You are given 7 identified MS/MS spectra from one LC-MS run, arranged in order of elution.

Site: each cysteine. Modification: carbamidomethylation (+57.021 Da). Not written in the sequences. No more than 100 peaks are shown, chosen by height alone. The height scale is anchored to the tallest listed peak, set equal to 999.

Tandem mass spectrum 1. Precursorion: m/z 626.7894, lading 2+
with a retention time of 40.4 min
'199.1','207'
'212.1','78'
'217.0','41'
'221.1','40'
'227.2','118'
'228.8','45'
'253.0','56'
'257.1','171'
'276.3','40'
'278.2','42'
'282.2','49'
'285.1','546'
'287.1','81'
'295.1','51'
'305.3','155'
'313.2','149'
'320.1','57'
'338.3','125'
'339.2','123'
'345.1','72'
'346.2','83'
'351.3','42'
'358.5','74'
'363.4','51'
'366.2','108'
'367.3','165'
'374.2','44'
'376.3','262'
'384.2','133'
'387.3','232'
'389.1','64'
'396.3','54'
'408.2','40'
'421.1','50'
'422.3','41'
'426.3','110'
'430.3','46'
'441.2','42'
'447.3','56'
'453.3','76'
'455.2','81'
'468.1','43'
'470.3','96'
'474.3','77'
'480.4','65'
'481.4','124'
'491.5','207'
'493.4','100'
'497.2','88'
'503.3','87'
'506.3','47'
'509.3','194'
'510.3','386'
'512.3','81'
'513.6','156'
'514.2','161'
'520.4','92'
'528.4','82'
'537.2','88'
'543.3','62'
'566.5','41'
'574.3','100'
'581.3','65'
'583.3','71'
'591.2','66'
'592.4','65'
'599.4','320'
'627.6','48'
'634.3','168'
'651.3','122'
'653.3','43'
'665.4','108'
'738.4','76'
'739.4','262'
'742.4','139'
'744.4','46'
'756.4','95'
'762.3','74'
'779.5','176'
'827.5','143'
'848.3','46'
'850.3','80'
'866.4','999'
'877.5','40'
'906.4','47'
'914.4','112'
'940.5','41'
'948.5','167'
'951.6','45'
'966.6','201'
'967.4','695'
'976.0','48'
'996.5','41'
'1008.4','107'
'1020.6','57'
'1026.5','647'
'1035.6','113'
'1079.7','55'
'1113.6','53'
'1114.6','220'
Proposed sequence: LLCSCGADASAK
Reliability: 0.99
Competing matches: nothing close
Ion assignments: 227.2 = b2, 305.3 = y3, 376.3 = y4, 387.3 = b3, 634.3 = b5, 744.4 = b7-H2O, 779.5 = y8, 848.3 = y9-H2O, 866.4 = y9, 877.5 = b8, 948.5 = b9, 1026.5 = y10, 1035.6 = b10

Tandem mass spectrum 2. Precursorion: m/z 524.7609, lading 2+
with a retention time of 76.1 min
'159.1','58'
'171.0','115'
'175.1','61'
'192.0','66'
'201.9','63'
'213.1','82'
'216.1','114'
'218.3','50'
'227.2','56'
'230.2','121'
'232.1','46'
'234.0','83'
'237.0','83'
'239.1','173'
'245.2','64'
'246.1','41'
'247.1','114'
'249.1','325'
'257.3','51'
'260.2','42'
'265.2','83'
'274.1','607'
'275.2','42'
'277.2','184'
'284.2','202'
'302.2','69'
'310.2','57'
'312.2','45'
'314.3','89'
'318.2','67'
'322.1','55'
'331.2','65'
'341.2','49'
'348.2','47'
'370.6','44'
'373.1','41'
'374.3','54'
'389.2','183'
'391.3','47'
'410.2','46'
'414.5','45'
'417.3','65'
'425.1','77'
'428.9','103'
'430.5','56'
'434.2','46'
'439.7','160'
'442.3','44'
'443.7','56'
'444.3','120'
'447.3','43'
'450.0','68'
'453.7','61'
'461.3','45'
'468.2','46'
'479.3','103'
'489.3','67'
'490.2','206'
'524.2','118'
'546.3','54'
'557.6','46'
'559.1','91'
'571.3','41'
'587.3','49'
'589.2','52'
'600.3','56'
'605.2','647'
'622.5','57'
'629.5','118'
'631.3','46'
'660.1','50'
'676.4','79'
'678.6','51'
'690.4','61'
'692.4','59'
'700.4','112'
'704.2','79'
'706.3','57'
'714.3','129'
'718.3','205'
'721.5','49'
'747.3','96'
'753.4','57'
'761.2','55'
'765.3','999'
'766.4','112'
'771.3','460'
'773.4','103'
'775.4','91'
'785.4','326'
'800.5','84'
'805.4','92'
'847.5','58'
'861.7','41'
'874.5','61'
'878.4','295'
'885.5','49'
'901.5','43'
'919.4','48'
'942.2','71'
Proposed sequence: GLLCDTDVR
Reliability: 0.99
Competing matches: nothing close
Ion assignments: 171.0 = b2, 175.1 = y1, 274.1 = y2, 284.2 = b3, 389.2 = y3, 439.7 = y7 2+, 444.3 = b4, 490.2 = y4, 559.1 = b5, 587.3 = y5-H2O, 605.2 = y5, 747.3 = a7 or y6-H2O, 765.3 = y6, 766.4 = y6 isotope, 775.4 = b7, 874.5 = b8, 878.4 = y7

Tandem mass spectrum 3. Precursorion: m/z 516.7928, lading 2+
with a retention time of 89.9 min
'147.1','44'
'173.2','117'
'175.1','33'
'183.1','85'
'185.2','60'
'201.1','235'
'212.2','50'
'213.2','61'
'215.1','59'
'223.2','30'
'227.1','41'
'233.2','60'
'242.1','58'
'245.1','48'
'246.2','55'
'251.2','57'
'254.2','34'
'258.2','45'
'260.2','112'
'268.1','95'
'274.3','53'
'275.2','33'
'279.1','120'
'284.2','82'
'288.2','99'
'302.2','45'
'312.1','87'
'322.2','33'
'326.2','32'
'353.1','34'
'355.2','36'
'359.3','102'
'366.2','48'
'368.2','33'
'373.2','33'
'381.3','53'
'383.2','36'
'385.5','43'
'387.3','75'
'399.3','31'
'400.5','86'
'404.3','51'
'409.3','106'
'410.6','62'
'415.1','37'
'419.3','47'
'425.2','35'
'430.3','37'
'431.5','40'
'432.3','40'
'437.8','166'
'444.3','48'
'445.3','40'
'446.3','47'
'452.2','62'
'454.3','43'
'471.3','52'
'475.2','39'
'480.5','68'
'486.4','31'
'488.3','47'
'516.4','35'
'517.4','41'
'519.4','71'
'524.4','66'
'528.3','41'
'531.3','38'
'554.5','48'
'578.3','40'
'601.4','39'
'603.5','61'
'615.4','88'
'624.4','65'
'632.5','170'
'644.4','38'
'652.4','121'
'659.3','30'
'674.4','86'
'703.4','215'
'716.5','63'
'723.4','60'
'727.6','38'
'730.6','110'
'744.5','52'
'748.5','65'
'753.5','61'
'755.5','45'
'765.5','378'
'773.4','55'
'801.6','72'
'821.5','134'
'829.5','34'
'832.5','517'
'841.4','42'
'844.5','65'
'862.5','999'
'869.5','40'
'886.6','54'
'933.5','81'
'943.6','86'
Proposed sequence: VTEALCVLK
Reliability: 0.99
Competing matches: nothing close
Ion assignments: 147.1 = y1, 173.2 = a2, 183.1 = b2-H2O, 201.1 = b2, 260.2 = y2, 302.2 = a3, 312.1 = b3-H2O, 359.3 = y3, 383.2 = b4-H2O, 519.4 = y4, 615.4 = y5-NH3, 632.5 = y5, 674.4 = b6, 703.4 = y6, 773.4 = b7, 832.5 = y7, 886.6 = b8, 933.5 = y8

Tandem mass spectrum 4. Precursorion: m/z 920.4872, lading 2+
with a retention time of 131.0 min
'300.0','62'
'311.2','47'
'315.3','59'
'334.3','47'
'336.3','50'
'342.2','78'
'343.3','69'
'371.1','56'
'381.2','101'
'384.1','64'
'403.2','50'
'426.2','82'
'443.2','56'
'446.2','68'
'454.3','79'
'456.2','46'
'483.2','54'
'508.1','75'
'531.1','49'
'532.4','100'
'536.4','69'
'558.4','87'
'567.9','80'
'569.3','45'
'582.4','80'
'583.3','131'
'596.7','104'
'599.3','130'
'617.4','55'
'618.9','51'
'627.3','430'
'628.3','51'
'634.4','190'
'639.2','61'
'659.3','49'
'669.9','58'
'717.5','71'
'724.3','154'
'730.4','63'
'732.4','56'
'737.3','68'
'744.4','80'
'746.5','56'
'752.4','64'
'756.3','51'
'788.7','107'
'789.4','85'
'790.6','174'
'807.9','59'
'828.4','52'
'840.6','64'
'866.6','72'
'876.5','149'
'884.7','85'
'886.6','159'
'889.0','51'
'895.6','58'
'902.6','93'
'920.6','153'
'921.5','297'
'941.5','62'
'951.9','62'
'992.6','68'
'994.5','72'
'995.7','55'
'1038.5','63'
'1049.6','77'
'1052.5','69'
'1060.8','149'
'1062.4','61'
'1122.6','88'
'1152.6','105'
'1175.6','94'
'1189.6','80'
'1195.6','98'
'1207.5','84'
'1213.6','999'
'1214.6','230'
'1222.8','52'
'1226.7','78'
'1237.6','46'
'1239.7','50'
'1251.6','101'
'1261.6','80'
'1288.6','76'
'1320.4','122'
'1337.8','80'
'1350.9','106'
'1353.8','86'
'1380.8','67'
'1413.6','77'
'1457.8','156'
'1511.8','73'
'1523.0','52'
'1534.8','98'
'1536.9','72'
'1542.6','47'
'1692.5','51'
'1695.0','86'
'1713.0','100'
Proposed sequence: FVDQHPGGVDTLLSVAGK
Reliability: 0.90
Competing matches: nothing close
Ion assignments: 334.3 = a3, 599.3 = a5, 627.3 = b5, 628.3 = b5 isotope, 724.3 = b6, 788.7 = y8 or y16-H2O 2+, 1052.5 = b10, 1195.6 = y13-H2O, 1213.6 = y13, 1214.6 = y13 isotope, 1350.9 = y14

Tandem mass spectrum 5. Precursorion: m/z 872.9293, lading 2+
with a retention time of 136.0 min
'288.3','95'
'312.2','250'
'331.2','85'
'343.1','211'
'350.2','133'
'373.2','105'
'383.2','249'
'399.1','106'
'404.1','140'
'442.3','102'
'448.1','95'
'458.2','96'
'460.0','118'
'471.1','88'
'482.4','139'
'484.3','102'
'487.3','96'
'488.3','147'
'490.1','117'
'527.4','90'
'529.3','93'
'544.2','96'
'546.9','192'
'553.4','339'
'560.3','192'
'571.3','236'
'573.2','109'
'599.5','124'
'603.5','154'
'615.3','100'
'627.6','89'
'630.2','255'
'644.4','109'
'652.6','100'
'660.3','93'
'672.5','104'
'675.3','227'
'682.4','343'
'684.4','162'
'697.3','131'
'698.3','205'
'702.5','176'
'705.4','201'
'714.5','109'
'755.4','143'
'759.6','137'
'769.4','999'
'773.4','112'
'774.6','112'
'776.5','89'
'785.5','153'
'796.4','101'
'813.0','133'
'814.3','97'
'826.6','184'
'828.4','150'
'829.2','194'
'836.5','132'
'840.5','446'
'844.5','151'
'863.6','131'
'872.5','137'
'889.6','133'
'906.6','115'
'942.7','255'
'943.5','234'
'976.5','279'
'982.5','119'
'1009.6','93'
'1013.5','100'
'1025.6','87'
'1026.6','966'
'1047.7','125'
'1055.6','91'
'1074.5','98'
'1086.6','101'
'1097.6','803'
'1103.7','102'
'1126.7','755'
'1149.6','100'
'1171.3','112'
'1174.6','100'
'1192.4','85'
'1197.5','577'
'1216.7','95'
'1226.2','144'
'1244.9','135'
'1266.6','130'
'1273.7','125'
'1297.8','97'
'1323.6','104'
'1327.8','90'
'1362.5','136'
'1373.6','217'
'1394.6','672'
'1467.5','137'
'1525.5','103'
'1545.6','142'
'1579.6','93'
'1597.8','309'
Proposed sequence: LDTGNFAWASEAVAHR
Reliability: 0.99
Competing matches: nothing close
Ion assignments: 312.2 = y2 or b3-H2O, 383.2 = y3, 482.4 = y4, 484.3 = b5-NH3, 553.4 = y5, 682.4 = y6, 769.4 = y7, 840.5 = y8, 976.5 = b9, 1026.6 = y9, 1097.6 = y10, 1174.6 = b11-H2O

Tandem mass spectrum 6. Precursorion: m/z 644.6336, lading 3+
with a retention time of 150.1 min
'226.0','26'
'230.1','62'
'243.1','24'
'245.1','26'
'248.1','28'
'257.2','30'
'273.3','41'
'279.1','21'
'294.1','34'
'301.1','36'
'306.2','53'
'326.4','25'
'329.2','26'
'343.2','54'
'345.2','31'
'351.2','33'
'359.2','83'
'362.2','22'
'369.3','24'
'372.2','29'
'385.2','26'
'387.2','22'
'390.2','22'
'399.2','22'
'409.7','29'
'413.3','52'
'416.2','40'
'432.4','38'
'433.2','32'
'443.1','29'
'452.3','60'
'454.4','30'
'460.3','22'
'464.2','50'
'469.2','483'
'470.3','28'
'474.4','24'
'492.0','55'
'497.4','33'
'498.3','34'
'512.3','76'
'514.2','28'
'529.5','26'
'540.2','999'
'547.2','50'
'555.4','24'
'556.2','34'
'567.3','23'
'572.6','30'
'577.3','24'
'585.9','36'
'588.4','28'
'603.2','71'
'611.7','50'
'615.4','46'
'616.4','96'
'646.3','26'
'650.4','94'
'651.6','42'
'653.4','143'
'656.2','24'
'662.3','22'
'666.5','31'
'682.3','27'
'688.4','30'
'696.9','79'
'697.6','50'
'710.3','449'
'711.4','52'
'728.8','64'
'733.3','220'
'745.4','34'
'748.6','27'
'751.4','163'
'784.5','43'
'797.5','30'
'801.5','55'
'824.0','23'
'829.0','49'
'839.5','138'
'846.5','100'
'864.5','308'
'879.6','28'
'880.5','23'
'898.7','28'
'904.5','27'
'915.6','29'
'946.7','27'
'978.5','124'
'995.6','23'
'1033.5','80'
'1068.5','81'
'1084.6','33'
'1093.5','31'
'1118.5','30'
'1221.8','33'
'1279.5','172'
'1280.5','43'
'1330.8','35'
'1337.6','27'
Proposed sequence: HYYWTLNDEGIAYMR
Reliability: 0.99
Competing matches: nothing close
Ion assignments: 301.1 = b2, 306.2 = y2, 464.2 = b3, 469.2 = y3, 470.3 = y3 isotope, 540.2 = y4, 650.4 = b4, 653.4 = y5, 696.9 = b11 2+, 710.3 = y6, 711.4 = y6 isotope, 733.3 = b5-H2O, 751.4 = b5, 839.5 = y7, 846.5 = b6-H2O, 864.5 = b6, 978.5 = b7, 1068.5 = y9, 1093.5 = b8, 1279.5 = b10, 1280.5 = b10 isotope

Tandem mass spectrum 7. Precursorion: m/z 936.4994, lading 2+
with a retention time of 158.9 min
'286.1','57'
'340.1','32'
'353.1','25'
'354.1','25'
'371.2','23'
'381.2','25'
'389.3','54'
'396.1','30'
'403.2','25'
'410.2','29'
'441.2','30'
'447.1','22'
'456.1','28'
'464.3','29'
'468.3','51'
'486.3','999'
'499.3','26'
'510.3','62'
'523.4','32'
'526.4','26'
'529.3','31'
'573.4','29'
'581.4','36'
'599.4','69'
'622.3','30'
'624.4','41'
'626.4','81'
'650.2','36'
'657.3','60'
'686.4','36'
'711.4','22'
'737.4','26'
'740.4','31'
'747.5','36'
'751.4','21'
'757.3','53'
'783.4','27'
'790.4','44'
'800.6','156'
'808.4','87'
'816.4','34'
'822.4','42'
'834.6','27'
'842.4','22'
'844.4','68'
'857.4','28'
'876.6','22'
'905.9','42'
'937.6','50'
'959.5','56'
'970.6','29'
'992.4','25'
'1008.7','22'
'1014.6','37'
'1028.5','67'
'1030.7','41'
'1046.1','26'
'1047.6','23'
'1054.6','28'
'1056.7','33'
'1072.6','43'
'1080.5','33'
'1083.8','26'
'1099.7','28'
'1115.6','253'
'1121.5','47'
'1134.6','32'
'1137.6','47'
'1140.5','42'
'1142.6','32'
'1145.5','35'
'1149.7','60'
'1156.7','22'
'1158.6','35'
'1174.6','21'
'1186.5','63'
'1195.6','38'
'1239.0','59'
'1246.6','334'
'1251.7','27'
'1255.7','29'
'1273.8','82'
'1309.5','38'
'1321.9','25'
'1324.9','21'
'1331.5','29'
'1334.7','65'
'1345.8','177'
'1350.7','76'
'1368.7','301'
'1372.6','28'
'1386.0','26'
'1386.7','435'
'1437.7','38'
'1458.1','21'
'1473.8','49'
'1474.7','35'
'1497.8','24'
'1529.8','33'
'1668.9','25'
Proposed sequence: VEGLQVMSDINSIPLEK
Reliability: 0.99
Competing matches: nothing close
Ion assignments: 286.1 = b3, 381.2 = b4-H2O, 389.3 = y3, 468.3 = y4-H2O, 486.3 = y4, 499.3 = a5, 510.3 = b5-NH3, 581.4 = y5-H2O, 599.4 = y5, 626.4 = b6, 686.4 = y6, 740.4 = b7-NH3, 757.3 = b7, 783.4 = y7-NH3, 800.6 = y7, 844.4 = b8, 959.5 = b9, 1028.5 = y9, 1054.6 = b10-H2O, 1072.6 = b10, 1115.6 = y10, 1158.6 = a11, 1186.5 = b11, 1246.6 = y11, 1255.7 = b12-H2O, 1273.8 = b12, 1345.8 = y12, 1368.7 = b13-H2O, 1386.7 = b13, 1473.8 = y13, 1474.7 = y13 isotope

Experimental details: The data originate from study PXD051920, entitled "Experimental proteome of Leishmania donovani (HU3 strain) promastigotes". Sample organism: Leishmania donovani. Proteolysis: trypsin. The measurements were made on LTQ Orbitrap Velos. MS2 resolution: low (0.5 m/z tolerance).